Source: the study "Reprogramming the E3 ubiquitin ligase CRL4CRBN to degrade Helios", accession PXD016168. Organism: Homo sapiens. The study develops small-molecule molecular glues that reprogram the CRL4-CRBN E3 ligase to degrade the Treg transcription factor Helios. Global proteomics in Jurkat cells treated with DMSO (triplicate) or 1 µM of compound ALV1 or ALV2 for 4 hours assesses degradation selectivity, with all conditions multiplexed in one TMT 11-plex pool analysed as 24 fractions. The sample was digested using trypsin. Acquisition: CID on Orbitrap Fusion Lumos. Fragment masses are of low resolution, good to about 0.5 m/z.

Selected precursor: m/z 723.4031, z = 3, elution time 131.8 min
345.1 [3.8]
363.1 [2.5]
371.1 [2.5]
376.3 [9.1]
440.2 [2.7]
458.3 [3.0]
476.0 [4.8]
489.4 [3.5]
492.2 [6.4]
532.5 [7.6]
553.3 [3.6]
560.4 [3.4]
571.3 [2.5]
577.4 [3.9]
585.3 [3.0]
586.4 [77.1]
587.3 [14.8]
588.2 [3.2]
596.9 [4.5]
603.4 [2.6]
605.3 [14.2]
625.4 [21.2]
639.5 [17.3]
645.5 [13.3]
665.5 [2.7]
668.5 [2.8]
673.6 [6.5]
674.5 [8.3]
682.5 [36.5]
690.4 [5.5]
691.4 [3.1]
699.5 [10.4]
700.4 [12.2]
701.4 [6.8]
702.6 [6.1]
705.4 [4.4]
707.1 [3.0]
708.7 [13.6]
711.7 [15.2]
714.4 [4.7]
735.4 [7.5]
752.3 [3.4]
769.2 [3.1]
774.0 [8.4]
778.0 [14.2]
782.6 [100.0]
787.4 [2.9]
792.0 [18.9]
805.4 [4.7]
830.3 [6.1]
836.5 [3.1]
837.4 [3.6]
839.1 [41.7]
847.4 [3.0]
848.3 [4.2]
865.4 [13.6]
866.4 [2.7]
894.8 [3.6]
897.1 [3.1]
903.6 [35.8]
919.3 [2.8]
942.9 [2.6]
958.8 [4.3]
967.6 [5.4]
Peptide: FSQELLSNGELNHLPLK(tmt)
Match probability: 99%
PTMs: a TMT 6/10/11-plex tag on K17
Precursor error: +1.6 ppm
Bond coverage: 12 of 16
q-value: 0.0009
Protein match: Nucleolar transcription factor 1 (UBTF, P17480)
Protein positions: 578-594
Taxon: Homo sapiens
Observed mass: 2167.187 Da
Stretches of unproven order: L6-S7, G9-N12
Fragment ions: 782.6 is y12 2+, 586.4 is y3, 839.1 is y13 2+, 682.5 is y10 2+, 903.6 is y14 2+, 625.4 is y9 2+, 792.0 is b14 2+, 587.3 is y3 13C, 605.3 is b5, 645.5 is y15 3+, 700.4 is b6-H2O, 699.5 is y4, 376.3 is y1, 674.5 is y16 3+, 735.4 is b13 2+, 492.2 is b4, 967.6 is y15 2+, 805.4 is b7, 345.1 is b3-H2O, 489.4 is y2, 836.5 is y5, 897.1 is b16 2+, 787.4 is b7-H2O, 363.1 is b3